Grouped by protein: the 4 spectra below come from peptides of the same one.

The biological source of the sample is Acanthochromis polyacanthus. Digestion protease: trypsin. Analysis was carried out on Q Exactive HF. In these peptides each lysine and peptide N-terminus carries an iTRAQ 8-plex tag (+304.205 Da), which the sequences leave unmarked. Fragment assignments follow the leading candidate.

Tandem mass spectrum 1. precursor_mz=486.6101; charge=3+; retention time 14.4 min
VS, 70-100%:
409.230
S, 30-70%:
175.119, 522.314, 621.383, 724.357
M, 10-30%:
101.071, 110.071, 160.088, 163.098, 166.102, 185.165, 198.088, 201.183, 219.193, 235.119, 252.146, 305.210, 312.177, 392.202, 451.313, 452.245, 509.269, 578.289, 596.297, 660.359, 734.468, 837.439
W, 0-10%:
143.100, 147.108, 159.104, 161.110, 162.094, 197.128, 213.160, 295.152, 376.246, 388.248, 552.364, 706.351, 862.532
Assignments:
175.12,y1 +R
312.18,y2 +H
409.23,y3 +P
522.31,y4 +I
621.38,y5 +V
734.47,y6 +I
862.53,y7 +Q
452.25,b1 +M(ox)
509.27,b2 +G
596.30,b3 +S
724.36,b4 +Q
837.44,b5 +I
295.15,y2-NH3
392.20,y3-NH3
578.29,b3-H2O
660.36,b4-CH4SO
706.35,b4-H2O
185.17,internal IV-CO
213.16,internal IV
235.12,internal PH
101.07,imm. Q
110.07,imm. H
305.21,whole tag
Sequence: M(ox)GSQIVIPHR (0.99)

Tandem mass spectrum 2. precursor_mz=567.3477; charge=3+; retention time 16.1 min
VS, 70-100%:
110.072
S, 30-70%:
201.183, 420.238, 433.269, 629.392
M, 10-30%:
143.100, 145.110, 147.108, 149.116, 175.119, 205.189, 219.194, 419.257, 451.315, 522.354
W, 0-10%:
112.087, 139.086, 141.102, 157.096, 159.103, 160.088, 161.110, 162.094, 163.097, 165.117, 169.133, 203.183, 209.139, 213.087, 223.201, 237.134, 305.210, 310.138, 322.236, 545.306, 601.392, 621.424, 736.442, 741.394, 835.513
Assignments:
451.32,y1 +K
522.35,y2 +A
621.42,y3 +V
736.44,y4 +D
835.51,y5 +V
433.27,b1 +Q
629.39,b3 +PV
601.39,a3
110.07,imm. H
305.21,whole tag
Sequence: QPVHVVDVAK (0.99)

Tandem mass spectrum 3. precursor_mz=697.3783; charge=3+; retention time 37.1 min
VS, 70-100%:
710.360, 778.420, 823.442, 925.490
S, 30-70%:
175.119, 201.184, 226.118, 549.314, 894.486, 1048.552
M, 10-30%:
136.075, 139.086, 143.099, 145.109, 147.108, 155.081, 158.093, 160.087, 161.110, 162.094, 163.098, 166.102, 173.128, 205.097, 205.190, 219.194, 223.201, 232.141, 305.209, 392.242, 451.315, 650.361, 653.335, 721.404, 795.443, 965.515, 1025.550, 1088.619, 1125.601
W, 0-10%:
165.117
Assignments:
175.12,y1 +R
232.14,y2 +G
549.31,y5 +GFL
650.36,y6 +T
721.40,y7 +A
778.42,y8 +G
925.49,y9 +F
1125.60,y11 +TV
392.24,b1 +S
653.34,b4 +SSS
710.36,b5 +G
823.44,b6 +I
894.49,b7 +A
965.52,b8 +A
158.09,y1-NH3
1048.55,b9-H2O
205.10,internal FG
Sequence: SSSSGIAATVFGATGFLGR (0.99)

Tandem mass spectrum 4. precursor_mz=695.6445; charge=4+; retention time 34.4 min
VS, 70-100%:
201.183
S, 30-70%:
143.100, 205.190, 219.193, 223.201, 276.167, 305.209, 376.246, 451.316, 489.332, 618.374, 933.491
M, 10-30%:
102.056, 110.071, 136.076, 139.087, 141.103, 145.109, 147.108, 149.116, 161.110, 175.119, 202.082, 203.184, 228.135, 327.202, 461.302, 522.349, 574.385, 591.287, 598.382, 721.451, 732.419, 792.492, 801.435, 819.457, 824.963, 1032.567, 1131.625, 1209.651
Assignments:
175.12,y1 +R
276.17,y2 +T
591.29,y4 +WE
1209.65,y7 +GKE
824.96,y11 2+
376.25,b1 +A
489.33,b2 +L
618.37,b3 +E
732.42,b4 +N
819.46,b5 +S
933.49,b6 +N
1032.57,b7 +V
1131.63,b8 +V
801.44,b5-H2O
327.20,internal VIN
102.06,imm. E
Sequence: ALENSNVVINLVGKEWETR (0.99)

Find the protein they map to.
NADH dehydrogenase [ubiquinone] 1 alpha subcomplex subunit 9, mitochondrial (A0A3Q1EFK6).

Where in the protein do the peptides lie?
SSSSGIAATVFGATGFLGR (52-70), MGSQIVIPHR (79-88), ALENSNVVINLVGKEWETR (122-140), QPVHVVDVAK (242-251).

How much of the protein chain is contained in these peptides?
The sequence coverage is 58 of 381 residues, equal to 15%.